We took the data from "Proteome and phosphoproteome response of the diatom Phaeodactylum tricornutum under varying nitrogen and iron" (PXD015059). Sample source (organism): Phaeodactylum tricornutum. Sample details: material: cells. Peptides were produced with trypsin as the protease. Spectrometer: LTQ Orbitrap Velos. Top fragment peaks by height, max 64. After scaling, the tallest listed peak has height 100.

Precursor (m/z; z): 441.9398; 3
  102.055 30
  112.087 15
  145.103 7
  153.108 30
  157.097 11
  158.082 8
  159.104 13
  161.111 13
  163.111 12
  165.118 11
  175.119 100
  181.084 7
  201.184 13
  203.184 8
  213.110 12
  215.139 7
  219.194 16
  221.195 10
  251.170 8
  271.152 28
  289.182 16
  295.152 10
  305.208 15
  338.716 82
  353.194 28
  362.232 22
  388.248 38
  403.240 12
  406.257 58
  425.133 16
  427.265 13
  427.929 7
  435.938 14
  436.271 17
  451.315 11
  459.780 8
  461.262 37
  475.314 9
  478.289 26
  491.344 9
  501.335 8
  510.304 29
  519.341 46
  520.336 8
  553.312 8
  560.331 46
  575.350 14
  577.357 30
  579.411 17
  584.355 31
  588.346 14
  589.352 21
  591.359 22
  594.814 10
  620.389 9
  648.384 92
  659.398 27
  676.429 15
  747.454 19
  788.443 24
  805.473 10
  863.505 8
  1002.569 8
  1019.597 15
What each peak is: 175.119 y1 +R, 478.289 y3 +FR, 577.357 y4 +V, 289.182 y4(2+), 676.429 y5 +V, 338.716 y5(2+), 805.473 y6 +E, 403.240 y6(2+), 459.780 y7(2+) +L, 406.257 b1 +(itraq8)-T, 519.341 b2 +L, 648.384 b3 +E, 747.454 b4 +V, 575.350 b7(2+) +VFR, 461.262 y3-17, 560.331 y4-17, 659.398 y5-17, 788.443 y6-17, 501.335 b2-18, 491.344 a2, 620.389 a3, 435.938 p-18(3+), 102.055 imm. E, 112.087 imm. R-17, 436.271 p-18(3+) M+1
Putative IDs: {"(itraq8)-TLEVVFRR": "99%"}
Molecular formula: C53[13C]7H102N17[15N]O15
Mass error: -0.1 ppm
Explained intensity: 57%
Backbone bonds with an ion: 6 of 7
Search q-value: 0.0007
Source protein: adenosylmethionine decarboxylase (PHATRDRAFT_3362, B7FPB8)
Residues: 12-19
Order not fixed by the main ion series: F6-R7